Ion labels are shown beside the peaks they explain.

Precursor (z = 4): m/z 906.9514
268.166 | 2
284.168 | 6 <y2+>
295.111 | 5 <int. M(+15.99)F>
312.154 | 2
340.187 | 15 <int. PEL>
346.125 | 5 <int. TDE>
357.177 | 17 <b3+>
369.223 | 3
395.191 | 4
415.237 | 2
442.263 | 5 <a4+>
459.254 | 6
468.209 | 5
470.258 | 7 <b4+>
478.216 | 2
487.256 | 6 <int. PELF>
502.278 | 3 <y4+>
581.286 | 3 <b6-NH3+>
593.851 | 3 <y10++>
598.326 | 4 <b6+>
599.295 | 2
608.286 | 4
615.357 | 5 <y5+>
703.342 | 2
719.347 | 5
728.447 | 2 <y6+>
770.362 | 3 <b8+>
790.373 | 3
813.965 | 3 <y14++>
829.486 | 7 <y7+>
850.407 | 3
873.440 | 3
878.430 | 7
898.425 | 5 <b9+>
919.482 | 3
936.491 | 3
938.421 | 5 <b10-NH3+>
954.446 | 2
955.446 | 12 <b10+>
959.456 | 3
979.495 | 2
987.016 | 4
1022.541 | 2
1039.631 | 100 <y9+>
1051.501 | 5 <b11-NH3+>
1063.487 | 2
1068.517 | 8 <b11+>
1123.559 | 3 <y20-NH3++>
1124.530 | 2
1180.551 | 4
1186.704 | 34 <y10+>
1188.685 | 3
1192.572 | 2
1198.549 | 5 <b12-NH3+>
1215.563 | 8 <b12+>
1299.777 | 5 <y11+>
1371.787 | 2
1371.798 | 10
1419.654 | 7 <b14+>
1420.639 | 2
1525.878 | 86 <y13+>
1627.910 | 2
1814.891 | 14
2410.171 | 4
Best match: LENLGAGDQGIM(+15.99)FGYATDETPELFPLTLLFAHK, probability 0.99
Modified residues: oxidation on M12 | Calculated monoisotopic mass: 3623.7858 Da | Precursor mass error: -2.6 ppm | Intensity explained: 76% | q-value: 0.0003 | Protein: S-adenosylmethionine synthase (SMACR_04316, A0A8S8ZY57) | Protein positions: 126-158 | Organism: Sordaria macrospora | Precursor neutral mass: 3623.776 Da | Order not fixed by the main ion series: L1-N3, G5-A6, G7-D8, F13-G14, Y15-E19, P21-E22, P25-L26, F30-A31, H32-K33

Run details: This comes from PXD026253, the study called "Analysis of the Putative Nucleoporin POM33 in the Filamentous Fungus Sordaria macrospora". Sample origin: Sordaria macrospora. Experimental condition: material: mycelium; medium: biomalt maize medium (BMM), liquid; time: 3 days growth; extract: anti-TagRFP-T pulldown, in-gel tryptic digest. Protease for the digest: trypsin. Data acquired on Q Exactive HF. Processing: isotope clusters collapsed and converted to charge 1; other peaks left as measured.